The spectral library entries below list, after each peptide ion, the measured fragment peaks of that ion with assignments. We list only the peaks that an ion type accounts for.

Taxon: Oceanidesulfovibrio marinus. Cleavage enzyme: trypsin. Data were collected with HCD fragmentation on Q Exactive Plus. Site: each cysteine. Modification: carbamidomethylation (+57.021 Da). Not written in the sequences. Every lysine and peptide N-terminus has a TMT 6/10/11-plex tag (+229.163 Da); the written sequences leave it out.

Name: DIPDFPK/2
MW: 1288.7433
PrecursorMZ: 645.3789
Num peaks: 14
120.08 24 immonium F
230.17 63 tag ion
345.20 100 b1
376.28 54 y1
430.29 38 a2
458.28 84 b2
473.33 59 y2
620.40 76 y3
636.38 10 precursor-H2O^2
670.36 68 b4
735.42 6 y4
817.43 16 b5
832.48 67 y5
945.56 11 y6
Assignment confidence: 99%